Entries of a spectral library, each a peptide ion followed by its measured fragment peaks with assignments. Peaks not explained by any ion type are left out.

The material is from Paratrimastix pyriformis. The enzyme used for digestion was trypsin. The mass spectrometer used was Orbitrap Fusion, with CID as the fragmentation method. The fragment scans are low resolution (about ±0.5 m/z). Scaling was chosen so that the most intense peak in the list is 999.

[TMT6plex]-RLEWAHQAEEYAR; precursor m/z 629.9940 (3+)
314.8	125	b3^2
407.8	76	b4^2
409.3	202	y3
443.4	200	b5^2
502.3	243	y8^2
511.8	593	b6^2
538.4	228	y4
575.8	547	b7^2
611.3	283	b8^2 or b3-NH3
624.2	480	p-H2O^3
667.3	210	y5
675.8	245	b9^2
738.3	617	y6
739.3	94	y6+i
740.4	453	b10^2
821.9	174	b11^2
857.5	255	b12^2 or a5
866.6	999	y7
868.5	129	b5-NH3
885.6	273	b5
1003.5	97	y8
1022.6	57	b6
Est. probability: 0.99

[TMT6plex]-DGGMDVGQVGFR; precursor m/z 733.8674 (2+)
305.2	20	y2-NH3
345.2	161	b1
362.2	35	y3-NH3
379.2	28	y3
402.2	25	b2
431.3	16	a3
459.2	39	b3
461.2	54	y4-NH3
478.2	36	y4
590.3	52	b4
606.3	25	y5
663.4	74	y6
705.3	999	b5
706.5	60	b5+i
725.0	265	p-H2O^2
762.5	994	y7
804.4	103	b6
861.4	46	b7
877.4	66	y8
989.5	133	b8
1065.6	42	y10
1088.6	103	b9
1145.5	63	b10
1264.7	35	a11
1292.7	67	b11
Est. probability: 0.99

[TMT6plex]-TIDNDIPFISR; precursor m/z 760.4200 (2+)
245.1	22	y2-NH3
303.3	22	a1
331.3	65	b1
358.2	22	y3-NH3
444.2	39	b2
445.2	16	b2+i
559.4	485	b3
602.4	53	y5-NH3
619.3	168	y5
620.3	22	y5+i
732.5	999	y6
751.6	322	p-H2O^2
770.4	18	b5-H2O
788.3	886	b5
847.6	31	y7
901.5	282	b6
943.6	23	y8-H2O
961.6	422	y8
1076.5	74	y9
1077.6	14	y9+i
1145.6	42	b8
1189.7	67	y10
1190.6	15	y10+i
1258.7	31	b9
1327.8	30	b10-H2O
1345.7	41	b10
Est. probability: 0.99

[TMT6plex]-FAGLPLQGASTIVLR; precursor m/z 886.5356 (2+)
349.3	35	a1
377.3	98	b1
387.4	13	y3
420.3	22	a2
448.2	94	b2
505.3	306	b3
590.4	185	a4
618.4	447	b4
619.4	47	b4+i
688.3	24	y6
816.5	84	y8
828.5	50	b6
944.6	56	y9
956.7	58	b7
1013.7	13	b8
1057.8	30	y10
1084.7	28	b9
1154.9	999	y11
1171.8	16	b10
1267.9	51	y12
1273.0	20	b11
1324.9	156	y13
1325.7	27	y13+i
1385.9	24	b12
1396.0	157	y14
1397.1	25	y14+i
1484.9	28	b13
1598.0	35	b14
Est. probability: 0.99